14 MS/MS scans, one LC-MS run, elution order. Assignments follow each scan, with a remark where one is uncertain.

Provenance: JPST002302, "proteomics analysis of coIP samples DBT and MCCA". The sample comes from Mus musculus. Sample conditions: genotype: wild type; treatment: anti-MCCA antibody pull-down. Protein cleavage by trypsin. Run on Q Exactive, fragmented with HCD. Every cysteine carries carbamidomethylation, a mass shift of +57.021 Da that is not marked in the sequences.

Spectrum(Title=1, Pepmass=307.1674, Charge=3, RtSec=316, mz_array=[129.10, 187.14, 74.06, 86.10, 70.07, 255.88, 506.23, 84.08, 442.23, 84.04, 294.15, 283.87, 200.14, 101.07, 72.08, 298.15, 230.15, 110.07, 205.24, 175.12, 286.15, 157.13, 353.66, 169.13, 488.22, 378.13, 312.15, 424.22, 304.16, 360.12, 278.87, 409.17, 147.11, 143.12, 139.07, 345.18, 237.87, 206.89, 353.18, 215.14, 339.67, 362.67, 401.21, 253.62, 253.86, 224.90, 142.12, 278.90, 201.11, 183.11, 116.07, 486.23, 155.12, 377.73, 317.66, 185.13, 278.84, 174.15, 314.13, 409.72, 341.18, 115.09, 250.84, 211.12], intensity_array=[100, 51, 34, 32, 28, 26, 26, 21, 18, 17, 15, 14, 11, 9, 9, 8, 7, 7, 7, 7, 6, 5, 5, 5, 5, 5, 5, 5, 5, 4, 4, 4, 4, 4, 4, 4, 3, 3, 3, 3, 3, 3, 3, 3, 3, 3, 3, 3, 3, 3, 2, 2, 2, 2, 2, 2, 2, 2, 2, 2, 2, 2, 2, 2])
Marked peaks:
* 147.11 = y1 +K
* 74.06 = y1 2+
* 294.15 = y2 +M(+15.99)
* 409.17 = y3 +N(+0.98)
* 506.23 = y4 +P
* 253.62 = y4 2+
* 317.66 = y5 2+ +K
* 353.18 = y6 2+ +A
* 409.72 = y7 2+ +L
* 215.14 = b2 +TL
* 129.10 = y1-H2O
* 230.15 = y2-CH4SO
* 345.18 = y3-CH4SO
* 442.23 = y4-CH4SO
* 488.22 = y4-H2O
* 377.73 = y7-CH4SO 2+
* 401.21 = y7-NH3 2+
* 187.14 = a2
* 341.18 = KPN(+0.98) internal
* 360.12 = PN(+0.98)M(+15.99) internal
* 70.07 = imm. P
* 84.08 = imm. K-NH3
* 86.10 = imm. L/I
Peptide candidates:
#1 TLAKPN(+0.98)M(+15.99)K: very high

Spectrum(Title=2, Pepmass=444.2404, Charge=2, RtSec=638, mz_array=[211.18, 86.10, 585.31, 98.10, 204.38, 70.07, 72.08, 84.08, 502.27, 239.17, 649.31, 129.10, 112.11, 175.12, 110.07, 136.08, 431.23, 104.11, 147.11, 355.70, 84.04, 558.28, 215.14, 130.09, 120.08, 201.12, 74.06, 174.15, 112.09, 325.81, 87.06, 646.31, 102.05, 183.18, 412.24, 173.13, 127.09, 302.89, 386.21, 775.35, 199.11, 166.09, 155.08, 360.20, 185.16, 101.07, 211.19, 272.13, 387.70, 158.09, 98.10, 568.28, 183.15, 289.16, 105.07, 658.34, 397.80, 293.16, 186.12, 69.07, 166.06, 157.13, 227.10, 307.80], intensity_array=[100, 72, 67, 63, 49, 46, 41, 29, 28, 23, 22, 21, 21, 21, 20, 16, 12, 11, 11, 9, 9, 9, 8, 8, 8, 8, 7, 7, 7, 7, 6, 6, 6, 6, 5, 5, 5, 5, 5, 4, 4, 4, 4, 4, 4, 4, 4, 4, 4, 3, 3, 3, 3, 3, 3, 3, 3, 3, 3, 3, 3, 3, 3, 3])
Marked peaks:
* 175.12 = y1 +R
* 289.16 = y2 +N
* 360.20 = y3 +A
* 431.23 = y4 +A
* 502.27 = y5 +A
* 649.31 = y6 +M(+15.99)
* 239.17 = b2 +(+26.02)-LV
* 386.21 = b3 +M(+15.99)
* 158.09 = y1-NH3
* 272.13 = y2-NH3
* 585.31 = y6-CH4SO
* 112.11 = a1
* 211.18 = a2
* 412.24 = prec-CH4SO 2+
* 72.08 = imm. V
* 86.10 = imm. L/I
* 87.06 = imm. N
* 112.09 = imm. R-NH3
Peptide candidates:
#1 (+26.02)-LVM(+15.99)AAANR: moderate

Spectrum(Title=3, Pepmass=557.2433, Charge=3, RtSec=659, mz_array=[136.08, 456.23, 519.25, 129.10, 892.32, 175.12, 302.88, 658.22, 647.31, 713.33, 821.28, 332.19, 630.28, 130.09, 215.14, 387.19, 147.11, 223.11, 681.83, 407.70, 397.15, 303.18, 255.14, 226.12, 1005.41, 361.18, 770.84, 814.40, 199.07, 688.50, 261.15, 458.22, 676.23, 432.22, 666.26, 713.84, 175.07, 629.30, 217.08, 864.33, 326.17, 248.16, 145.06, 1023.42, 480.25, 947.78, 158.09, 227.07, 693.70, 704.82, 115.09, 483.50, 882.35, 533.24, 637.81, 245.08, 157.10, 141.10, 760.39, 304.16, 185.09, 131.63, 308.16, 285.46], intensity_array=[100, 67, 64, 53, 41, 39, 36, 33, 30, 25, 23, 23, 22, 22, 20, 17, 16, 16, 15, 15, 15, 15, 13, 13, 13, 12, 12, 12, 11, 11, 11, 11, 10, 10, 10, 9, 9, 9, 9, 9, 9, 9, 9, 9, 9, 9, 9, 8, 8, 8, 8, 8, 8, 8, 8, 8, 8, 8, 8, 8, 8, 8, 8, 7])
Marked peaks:
* 175.12 = y1 +R
* 303.18 = y2 +Q
* 432.22 = y3 +Q(+0.98)
* 519.25 = y4 +S
* 647.31 = y5 +Q
* 760.39 = y6 +L
* 713.33 = y11 2+
* 770.84 = y12 2+ +D
* 245.08 = b2 +ED
* 676.23 = b5 +CDR
* 1023.42 = b8 +YAL
* 158.09 = y1-NH3
* 629.30 = y5-H2O
* 630.28 = y5-NH3
* 814.40 = y7-NH3
* 407.70 = y7-NH3 2+
* 704.82 = y11-NH3 2+
* 227.07 = b2-H2O
* 658.22 = b5-H2O
* 821.28 = b6-H2O
* 892.32 = b7-H2O
* 1005.41 = b8-H2O
* 217.08 = a2
* 458.22 = LQSQ(+0.98) internal
* 136.08 = imm. Y
Peptide candidates:
#1 EDCDRYALQSQ(+0.98)QR: low
#2 EDCDRYALQSQQ(+0.98)R: low
Localization is not certain.

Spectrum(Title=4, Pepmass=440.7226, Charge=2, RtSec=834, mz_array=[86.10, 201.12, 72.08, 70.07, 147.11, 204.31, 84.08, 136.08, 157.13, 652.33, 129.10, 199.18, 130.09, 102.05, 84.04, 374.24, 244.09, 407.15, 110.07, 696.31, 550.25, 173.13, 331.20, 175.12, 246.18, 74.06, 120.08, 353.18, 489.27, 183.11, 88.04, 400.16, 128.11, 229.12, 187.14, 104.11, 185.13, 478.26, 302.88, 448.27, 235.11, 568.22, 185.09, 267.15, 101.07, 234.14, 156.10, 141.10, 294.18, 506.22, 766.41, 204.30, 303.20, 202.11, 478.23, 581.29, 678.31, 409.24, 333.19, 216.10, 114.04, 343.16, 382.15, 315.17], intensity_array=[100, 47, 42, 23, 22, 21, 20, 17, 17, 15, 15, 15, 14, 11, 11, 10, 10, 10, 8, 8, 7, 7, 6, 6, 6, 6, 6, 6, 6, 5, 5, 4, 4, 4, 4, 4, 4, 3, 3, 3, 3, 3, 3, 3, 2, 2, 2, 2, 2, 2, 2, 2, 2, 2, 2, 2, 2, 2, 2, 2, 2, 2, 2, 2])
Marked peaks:
* 147.11 = y1 +K
* 234.14 = y2 +S
* 331.20 = y3 +P
* 696.31 = y6 +D(+21.98)LD
* 185.13 = b2 +AL
* 550.25 = b5 +D(+21.98)LD
* 129.10 = y1-H2O
* 130.09 = y1-NH3
* 678.31 = y6-H2O
* 157.13 = a2
* 70.07 = imm. P
* 84.08 = imm. K-NH3
* 86.10 = imm. L/I
* 88.04 = imm. D
Peptide candidates:
#1 ALDLDPSK, carrying a sodium ion in place of a proton (+21.982 Da) at an undetermined site: low

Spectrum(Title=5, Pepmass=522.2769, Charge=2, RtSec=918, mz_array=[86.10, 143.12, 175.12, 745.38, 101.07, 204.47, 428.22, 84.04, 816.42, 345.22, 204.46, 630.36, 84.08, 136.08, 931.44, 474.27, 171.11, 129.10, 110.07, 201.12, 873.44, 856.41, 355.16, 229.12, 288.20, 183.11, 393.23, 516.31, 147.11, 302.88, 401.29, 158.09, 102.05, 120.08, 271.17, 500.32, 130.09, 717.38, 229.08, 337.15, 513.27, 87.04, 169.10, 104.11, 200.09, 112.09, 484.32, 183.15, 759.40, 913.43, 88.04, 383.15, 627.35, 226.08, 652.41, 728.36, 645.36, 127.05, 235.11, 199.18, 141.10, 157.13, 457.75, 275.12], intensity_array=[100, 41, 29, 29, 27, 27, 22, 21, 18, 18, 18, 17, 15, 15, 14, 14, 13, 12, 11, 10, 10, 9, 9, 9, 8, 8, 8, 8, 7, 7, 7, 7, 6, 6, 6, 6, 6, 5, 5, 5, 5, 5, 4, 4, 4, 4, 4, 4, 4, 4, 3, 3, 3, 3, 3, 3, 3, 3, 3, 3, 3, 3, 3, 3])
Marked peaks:
* 175.12 = y1 +R
* 288.20 = y2 +I
* 401.29 = y3 +L
* 516.31 = y4 +D
* 229.12 = b2 +LD
* 158.09 = y1-NH3
* 271.17 = y2-NH3
* 627.35 = y5-NH3
* 913.43 = y8-NH3
* 383.15 = b4-NH3
* 201.12 = a2
* 513.27 = prec-H2O 2+
* 84.04 = imm. Q-NH3
* 86.10 = imm. L/I
* 88.04 = imm. D
* 101.07 = imm. Q
* 112.09 = imm. R-NH3
Peptide candidates:
#1 LDGNQDLIR: high

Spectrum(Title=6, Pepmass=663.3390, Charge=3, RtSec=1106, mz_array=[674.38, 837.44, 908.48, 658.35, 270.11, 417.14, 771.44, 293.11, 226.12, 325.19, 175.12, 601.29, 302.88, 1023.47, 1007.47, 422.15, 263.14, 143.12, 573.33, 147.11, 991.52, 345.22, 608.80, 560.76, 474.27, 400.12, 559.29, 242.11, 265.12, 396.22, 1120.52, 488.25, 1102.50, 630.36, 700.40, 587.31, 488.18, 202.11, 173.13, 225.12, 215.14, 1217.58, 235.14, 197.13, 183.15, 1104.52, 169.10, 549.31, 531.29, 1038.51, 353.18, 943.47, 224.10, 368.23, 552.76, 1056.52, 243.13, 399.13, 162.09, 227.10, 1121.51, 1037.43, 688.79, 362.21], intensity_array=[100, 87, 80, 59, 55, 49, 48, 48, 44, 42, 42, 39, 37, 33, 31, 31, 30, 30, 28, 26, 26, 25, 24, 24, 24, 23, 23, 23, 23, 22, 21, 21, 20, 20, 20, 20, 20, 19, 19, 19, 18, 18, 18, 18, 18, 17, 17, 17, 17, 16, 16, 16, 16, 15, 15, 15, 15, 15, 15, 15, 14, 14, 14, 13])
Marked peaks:
* 147.11 = y1 +K
* 1023.47 = y8
* 1120.52 = y9 +P
* 560.76 = y9 2+
* 1217.58 = y10 +P
* 169.10 = b2 +AP
* 396.22 = b4 +QV
* 559.29 = b5 +Y
* 658.35 = b6 +V
* 771.44 = b7 +L
* 1056.52 = y9-CH4SO
* 1102.50 = y9-H2O
* 368.23 = a4
* 531.29 = a5
* 630.36 = a6
Peptide candidates:
#1 APQVYVLPPP(+15.99)EEEM(+15.99)TKK: very low
#2 APQVYVLPP(+15.99)PEEEM(+15.99)TKK: very low
#3 APQVYVLP(+15.99)PPEEEM(+15.99)TKK: very low
Localization is not certain.

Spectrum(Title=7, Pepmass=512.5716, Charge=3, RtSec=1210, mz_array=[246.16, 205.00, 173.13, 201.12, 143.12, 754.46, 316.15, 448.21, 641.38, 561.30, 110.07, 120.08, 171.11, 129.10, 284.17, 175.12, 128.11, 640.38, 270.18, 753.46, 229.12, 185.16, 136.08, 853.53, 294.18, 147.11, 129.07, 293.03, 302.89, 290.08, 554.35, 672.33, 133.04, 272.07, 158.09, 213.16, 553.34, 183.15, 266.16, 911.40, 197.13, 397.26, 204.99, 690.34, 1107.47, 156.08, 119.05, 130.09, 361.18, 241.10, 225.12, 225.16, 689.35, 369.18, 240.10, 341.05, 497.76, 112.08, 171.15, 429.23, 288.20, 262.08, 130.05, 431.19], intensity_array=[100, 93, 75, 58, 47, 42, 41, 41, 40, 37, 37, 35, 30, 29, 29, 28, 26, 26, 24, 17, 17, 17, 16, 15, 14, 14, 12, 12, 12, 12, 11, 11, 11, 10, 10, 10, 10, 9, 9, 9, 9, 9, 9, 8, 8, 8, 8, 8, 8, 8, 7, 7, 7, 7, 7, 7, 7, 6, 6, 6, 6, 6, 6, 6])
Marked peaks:
* 175.12 = y1 +R
* 246.16 = y2 +A
* 361.18 = y3 +D
* 448.21 = y4 +S
* 561.30 = y5 +L
* 689.35 = y6 +Q
* 1107.47 = y9 +Q(+0.98)CE
* 201.12 = b2 +SL
* 316.15 = b3 +D
* 429.23 = b4 +I
* 158.09 = y1-NH3
* 431.19 = y4-NH3
* 672.33 = y6-NH3
* 173.13 = a2
* 133.04 = imm. C(cam)
Peptide candidates:
#1 SLDIQ(+0.98)CEQLSDAR: moderate
#2 SLDIQCEQ(+0.98)LSDAR: very low
Localization is not certain.

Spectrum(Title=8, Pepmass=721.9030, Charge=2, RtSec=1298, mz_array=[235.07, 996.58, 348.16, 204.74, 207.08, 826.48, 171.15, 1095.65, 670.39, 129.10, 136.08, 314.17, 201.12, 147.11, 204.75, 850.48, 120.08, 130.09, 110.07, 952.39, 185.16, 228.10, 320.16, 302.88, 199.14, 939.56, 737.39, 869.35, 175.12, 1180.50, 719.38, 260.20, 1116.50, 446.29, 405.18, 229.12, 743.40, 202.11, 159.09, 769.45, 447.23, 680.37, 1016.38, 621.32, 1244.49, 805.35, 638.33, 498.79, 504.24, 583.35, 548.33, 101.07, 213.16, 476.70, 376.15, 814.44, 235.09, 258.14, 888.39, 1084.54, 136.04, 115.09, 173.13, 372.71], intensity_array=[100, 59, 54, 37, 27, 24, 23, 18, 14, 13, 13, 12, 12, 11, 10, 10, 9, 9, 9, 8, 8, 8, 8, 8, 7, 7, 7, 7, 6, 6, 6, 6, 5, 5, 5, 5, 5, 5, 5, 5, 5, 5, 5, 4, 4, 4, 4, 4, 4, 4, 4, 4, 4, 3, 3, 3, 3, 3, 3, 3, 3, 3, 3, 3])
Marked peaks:
* 147.11 = y1 +K
* 260.20 = y2 +L
* 446.29 = y4 +SV
* 583.35 = y5 +H
* 670.39 = y6 +S
* 769.45 = y7 +V
* 826.48 = y8 +G
* 939.56 = y9 +L
* 996.58 = y10 +G
* 498.79 = y10 2+
* 1095.65 = y11 +V
* 548.33 = y11 2+
* 235.07 = b2 +M(+31.99)A
* 348.16 = b3 +L
* 447.23 = b4 +V
* 504.24 = b5 +G
* 1084.54 = b11
* 129.10 = y1-H2O
* 130.09 = y1-NH3
* 136.04 = a1
* 207.08 = a2
* 320.16 = a3
* 185.16 = LV-CO internal
* 213.16 = LV internal
* 110.07 = imm. H
Peptide candidates:
#1 M(+31.99)ALVGLGVSHSVLK: high

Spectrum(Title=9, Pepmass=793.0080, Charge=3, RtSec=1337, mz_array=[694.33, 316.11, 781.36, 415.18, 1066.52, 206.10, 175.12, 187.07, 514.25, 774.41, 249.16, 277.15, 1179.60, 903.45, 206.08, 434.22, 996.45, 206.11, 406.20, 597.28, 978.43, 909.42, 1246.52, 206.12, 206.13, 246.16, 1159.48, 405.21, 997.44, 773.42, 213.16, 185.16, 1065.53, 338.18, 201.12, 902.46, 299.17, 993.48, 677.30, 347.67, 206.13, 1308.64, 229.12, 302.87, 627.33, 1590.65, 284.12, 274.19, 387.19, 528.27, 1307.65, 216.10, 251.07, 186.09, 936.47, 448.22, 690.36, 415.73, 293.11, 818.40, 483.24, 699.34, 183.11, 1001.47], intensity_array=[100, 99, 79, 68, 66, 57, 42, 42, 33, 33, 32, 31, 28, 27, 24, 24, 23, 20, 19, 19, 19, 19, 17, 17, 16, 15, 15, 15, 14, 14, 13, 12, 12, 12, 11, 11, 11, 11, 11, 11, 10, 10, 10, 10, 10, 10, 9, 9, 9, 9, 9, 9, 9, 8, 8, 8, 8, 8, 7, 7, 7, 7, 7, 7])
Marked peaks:
* 175.12 = y1 +R
* 274.19 = y2 +V
* 434.22 = y3 +C
* 597.28 = y4 +Y
* 694.33 = y5 +P
* 347.67 = y5 2+
* 781.36 = y6 +S
* 909.42 = y7 +Q
* 996.45 = y8 +S
* 1159.48 = y9 +M(+31.99)
* 1246.52 = y10 +S
* 1590.65 = y14
* 187.07 = b2 +DA
* 316.11 = b3 +E
* 415.18 = b4 +V
* 514.25 = b5 +V
* 627.33 = b6 +L
* 677.30 = y5-NH3
* 387.19 = a4
* 185.16 = VL-CO internal
* 201.12 = EV-CO internal
* 213.16 = VL internal
* 216.10 = SQ internal
* 229.12 = EV internal
* 251.07 = SM(+31.99) internal
Peptide candidates:
#1 DAEVVLCGGTESM(+31.99)SQSPYCVR: high

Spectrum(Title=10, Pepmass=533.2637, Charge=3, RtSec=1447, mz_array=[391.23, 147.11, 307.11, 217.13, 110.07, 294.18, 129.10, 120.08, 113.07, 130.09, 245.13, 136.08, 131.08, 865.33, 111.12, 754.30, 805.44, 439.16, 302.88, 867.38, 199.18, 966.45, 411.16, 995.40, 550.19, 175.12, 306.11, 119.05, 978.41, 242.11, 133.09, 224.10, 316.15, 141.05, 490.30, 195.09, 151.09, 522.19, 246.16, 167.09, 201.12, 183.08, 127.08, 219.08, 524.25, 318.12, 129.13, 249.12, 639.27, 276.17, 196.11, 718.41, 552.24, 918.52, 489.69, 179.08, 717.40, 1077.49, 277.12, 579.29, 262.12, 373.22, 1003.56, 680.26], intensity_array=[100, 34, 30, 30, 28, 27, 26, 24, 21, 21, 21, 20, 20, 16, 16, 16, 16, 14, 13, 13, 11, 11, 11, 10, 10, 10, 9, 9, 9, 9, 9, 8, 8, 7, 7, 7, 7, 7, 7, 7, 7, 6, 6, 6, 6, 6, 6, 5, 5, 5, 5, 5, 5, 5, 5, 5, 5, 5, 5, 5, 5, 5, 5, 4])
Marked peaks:
* 147.11 = y1 +K
* 294.18 = y2 +F
* 391.23 = y3 +P
* 490.30 = y4 +V
* 718.41 = y6 +DI
* 805.44 = y7 +S
* 918.52 = y8 +L
* 242.11 = b2 +(+42.01)-AQ
* 680.26 = b6
* 995.40 = b9 +LSD
* 129.10 = y1-H2O
* 130.09 = y1-NH3
* 276.17 = y2-H2O
* 373.22 = y3-H2O
* 224.10 = b2-H2O
* 489.69 = b9-NH3 2+
* 316.15 = LSD internal
* 439.16 = DEGH internal
* 110.07 = imm. H
* 120.08 = imm. F
Peptide candidates:
#1 (+42.01)-AQDEGHLSDIVPFK: high

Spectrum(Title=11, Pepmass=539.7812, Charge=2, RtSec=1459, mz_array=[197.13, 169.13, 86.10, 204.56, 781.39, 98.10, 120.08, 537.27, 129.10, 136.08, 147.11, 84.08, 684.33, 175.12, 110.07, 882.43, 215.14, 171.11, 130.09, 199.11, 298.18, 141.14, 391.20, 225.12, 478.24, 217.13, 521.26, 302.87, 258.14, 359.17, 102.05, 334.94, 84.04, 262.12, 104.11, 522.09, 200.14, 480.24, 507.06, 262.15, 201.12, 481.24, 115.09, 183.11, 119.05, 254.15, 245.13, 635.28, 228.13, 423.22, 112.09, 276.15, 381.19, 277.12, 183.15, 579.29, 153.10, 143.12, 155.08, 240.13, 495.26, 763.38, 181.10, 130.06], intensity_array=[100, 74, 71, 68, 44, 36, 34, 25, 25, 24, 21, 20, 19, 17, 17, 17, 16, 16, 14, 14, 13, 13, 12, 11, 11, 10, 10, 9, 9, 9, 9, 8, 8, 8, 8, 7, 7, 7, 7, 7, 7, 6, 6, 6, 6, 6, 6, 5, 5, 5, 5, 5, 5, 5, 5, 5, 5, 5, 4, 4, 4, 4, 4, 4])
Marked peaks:
* 147.11 = y1 +K
* 276.15 = y2 +E
* 423.22 = y3 +F
* 480.24 = y4 +G
* 537.27 = y5 +G
* 684.33 = y6 +F
* 781.39 = y7 +P
* 391.20 = y7 2+
* 882.43 = y8 +T
* 197.13 = b2 +(+26.02)-VA
* 298.18 = b3 +T
* 129.10 = y1-H2O
* 130.09 = y1-NH3
* 258.14 = y2-H2O
* 763.38 = y7-H2O
* 98.10 = a1
* 169.13 = a2
* 171.11 = TP-CO internal
* 181.10 = TP-H2O internal
* 199.11 = TP internal
* 217.13 = PF-CO internal
* 245.13 = PF internal
* 262.12 = FGG internal
* 277.12 = FE internal
* 359.17 = PFGG internal
* 635.28 = PFGGFE internal
* 84.04 = imm. E-H2O
* 84.08 = imm. K-NH3
* 102.05 = imm. E
* 120.08 = imm. F
Peptide candidates:
#1 (+26.02)-VATPFGGFEK: high

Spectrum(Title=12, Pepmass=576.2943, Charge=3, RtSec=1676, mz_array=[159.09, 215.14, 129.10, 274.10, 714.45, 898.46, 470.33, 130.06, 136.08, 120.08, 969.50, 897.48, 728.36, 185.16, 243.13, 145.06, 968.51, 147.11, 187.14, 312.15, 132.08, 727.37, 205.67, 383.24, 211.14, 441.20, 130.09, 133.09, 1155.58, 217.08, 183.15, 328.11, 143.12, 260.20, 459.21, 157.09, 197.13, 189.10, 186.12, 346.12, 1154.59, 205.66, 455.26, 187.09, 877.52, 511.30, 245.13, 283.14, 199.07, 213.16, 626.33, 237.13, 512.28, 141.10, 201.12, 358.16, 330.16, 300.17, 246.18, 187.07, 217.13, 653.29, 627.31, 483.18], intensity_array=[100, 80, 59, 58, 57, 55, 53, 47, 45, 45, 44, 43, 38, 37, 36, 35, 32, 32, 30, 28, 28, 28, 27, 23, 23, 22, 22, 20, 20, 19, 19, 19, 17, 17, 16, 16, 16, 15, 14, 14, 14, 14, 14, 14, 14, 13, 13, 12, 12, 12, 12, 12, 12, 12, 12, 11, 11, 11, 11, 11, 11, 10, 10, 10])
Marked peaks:
* 147.11 = y1 +K
* 246.18 = y2 +V
* 383.24 = y3 +H
* 511.30 = y4 +Q
* 626.33 = y5 +D
* 727.37 = y6 +T
* 897.48 = y8 +GL
* 968.51 = y9 +A
* 1154.59 = y10 +W
* 243.13 = b2 +LE
* 358.16 = b3 +D
* 459.21 = b4 +T
* 129.10 = y1-H2O
* 130.09 = y1-NH3
* 441.20 = b4-H2O
* 215.14 = a2
* 330.16 = a3
* 328.11 = EDT-H2O internal
* 346.12 = EDT internal
* 159.09 = imm. W
Peptide candidates:
#1 LEDTLWAGLTDQHVK picked at isotope +1: moderate
#2 LEDTLWAGLTDQ(+0.98)HVK: very low
A deamidated peptide is hard to tell from a heavier isotope of the unmodified one.

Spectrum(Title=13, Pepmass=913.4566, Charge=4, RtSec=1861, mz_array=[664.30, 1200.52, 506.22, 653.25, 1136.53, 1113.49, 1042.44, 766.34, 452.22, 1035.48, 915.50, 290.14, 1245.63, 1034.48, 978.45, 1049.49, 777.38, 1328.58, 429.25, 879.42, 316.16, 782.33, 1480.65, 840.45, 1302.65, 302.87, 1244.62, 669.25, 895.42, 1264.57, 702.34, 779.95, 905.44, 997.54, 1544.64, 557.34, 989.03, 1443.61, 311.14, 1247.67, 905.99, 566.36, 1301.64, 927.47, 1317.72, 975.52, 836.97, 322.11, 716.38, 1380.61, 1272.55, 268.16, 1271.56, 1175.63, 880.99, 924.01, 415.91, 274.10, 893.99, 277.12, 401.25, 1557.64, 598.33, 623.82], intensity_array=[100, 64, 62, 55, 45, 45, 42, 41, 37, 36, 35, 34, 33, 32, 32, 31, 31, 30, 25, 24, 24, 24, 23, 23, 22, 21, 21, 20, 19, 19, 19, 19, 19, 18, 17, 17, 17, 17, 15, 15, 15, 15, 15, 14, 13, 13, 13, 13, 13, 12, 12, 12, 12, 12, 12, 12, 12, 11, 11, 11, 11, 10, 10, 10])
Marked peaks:
* 290.14 = y2 +DR
* 506.22 = y4 +SE
* 653.25 = y5 +M(+15.99)
* 766.34 = y6 +I
* 879.42 = y7 +L
* 1042.44 = y8 +M(+31.99)
* 1113.49 = y9 +A
* 1200.52 = y10 +S
* 1271.56 = y11 +A
* 1328.58 = y12 +G
* 1443.61 = y13 +D
* 1544.64 = y14 +T
* 557.34 = b5
* 779.95 = b15 2+
* 836.97 = b16 2+ +N
* 924.01 = b18 2+ +SS
* 997.54 = b19 2+ +F
* 702.34 = y6-CH4SO
* 978.45 = y8-CH4SO
* 1049.49 = y9-CH4SO
* 1136.53 = y10-CH4SO
* 1264.57 = y12-CH4SO
* 1480.65 = y14-CH4SO
* 915.50 = b18-NH3 2+
* 989.03 = b19-NH3 2+
* 274.10 = TDG internal
* 316.16 = PAF internal
* 322.11 = SAM(+31.99) internal
* 429.25 = PAFI internal
Peptide candidates:
#1 LKPAFIKPYGTVTAANSSFLTDGASAM(+31.99)LIM(+15.99)SEDR: high

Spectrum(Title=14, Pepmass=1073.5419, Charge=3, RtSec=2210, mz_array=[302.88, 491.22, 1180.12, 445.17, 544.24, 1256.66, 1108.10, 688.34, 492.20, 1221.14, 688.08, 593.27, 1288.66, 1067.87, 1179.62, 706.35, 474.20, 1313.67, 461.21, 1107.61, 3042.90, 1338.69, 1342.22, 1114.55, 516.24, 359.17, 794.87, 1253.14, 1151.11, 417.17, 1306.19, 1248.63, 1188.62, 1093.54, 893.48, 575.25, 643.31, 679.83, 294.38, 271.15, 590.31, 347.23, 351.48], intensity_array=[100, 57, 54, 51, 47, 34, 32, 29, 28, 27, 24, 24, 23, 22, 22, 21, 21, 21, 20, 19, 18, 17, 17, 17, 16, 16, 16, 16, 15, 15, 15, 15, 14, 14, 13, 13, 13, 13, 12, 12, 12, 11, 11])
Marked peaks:
* 893.48 = y17 2+
* 1107.61 = y21 2+
* 1151.11 = y22 2+ +S
* 1179.62 = y23 2+ +G
* 1253.14 = y24 2+ +M(+15.99)
* 1288.66 = y25 2+ +A
* 445.17 = b4
* 544.24 = b5 +V
* 643.31 = b6 +V
* 1221.14 = y24-CH4SO 2+
* 1256.66 = y25-CH4SO 2+
* 417.17 = a4
* 516.24 = a5
* 1067.87 = prec-NH3 3+
* 1108.10 = y21 2+ 13C
* 1180.12 = y23 2+ 13C
Peptide candidates:
#1 Q(-17.03)GEFVVAM(+15.99)GSPFALQNTITSGIVSSAQRPAR: very low